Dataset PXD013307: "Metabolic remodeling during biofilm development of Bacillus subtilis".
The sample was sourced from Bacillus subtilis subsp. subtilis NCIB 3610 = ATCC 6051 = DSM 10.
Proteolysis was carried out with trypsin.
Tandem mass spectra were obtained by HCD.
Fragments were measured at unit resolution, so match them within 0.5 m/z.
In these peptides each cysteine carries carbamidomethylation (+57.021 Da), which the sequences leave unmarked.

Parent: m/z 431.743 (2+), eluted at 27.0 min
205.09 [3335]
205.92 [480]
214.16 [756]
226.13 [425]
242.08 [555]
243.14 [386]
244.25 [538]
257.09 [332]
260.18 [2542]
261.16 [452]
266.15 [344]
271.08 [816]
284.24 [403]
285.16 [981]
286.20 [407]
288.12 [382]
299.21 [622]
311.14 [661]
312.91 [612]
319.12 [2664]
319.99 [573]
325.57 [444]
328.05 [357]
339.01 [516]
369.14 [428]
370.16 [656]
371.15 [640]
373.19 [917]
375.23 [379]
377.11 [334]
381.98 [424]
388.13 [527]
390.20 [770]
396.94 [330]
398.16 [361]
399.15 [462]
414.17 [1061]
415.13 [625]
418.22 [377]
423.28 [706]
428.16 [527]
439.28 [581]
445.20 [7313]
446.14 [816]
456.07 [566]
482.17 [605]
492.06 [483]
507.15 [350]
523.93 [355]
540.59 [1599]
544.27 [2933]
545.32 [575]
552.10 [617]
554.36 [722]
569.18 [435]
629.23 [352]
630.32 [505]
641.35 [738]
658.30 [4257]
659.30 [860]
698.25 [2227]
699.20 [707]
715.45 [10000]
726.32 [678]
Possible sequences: {"FGNVGQLK": "99%"}
Chemical formula: C39H63N11O11
Theoretical neutral mass: 861.4709 Da
Share of listed intensity explained: 57%
Bonds covered: 6 of 7
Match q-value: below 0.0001
Protein match: Transcriptional regulatory protein LevR (levR, P23914)
Location: 333-340
Measured neutral mass: 861.471 Da
Interpreted peaks: 715.45 y7, 445.20 y4, 658.30 y6, 205.09 b2, 544.27 y5, 319.12 b3, 260.18 y2, 698.25 b7-H2O or y7-NH3, 659.30 y6 isotope, 446.14 y4 isotope, 545.32 y5 isotope, 388.13 y3, 418.22 b4